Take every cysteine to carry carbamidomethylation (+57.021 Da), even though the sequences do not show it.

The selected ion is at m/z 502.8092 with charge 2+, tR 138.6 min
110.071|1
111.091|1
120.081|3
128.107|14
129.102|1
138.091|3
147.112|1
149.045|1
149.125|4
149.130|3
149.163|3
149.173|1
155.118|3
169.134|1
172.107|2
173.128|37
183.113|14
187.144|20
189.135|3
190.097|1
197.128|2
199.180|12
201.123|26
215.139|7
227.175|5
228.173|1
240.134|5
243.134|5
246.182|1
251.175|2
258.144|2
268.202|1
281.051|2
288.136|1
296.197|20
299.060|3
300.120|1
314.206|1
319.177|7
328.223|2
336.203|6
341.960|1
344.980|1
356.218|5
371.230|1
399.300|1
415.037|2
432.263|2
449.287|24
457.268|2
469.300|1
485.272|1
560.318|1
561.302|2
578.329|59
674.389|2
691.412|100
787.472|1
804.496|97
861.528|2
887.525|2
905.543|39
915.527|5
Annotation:
691.412,y5
804.496,y6
578.329,y4
905.543,y7
173.128,a2
201.123,b2
449.287,y3
296.197,b3-H2O
187.144,TI-CO internal
183.113,b2-H2O
199.180,IL-CO internal
215.139,TI internal
319.177,y2-NH3
336.203,y2
227.175,IL internal
243.134,LE internal
356.218,ILE internal
189.135,y1
120.081,imm(F)
432.263,y3-NH3
197.128,TI-H2O internal
887.525,y7-H2O
674.389,y5-NH3
561.302,y4-NH3
328.223,TIL internal
172.107,y1-NH3
457.268,TILE internal
787.472,y6-NH3
314.206,b3
469.300,ILEL internal
560.318,y4-H2O
Candidate peptides: {"VTILELFR[Methyl]": "90%"}
Modifications: methylation on R8 | Elemental formula: C48H81N11O12 | Error: -2.8 ppm | Bonds covered: 7 of 7 | Protein: Solute carrier family 2, facilitated glucose transporter member 1 (SLC2A1, P11166) | Taxon: Homo sapiens | Stretches of unproven order: none

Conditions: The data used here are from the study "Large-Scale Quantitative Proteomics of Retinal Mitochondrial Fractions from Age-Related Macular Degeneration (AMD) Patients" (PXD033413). The sample material stems from Homo sapiens. Conditions of this sample: material: retinal pigment epithelium, organelle-enriched fraction; clinical group: early AMD (Minnesota Grading System stage 2). Peptides were generated by digestion with trypsin. Recorded on Orbitrap Fusion Lumos.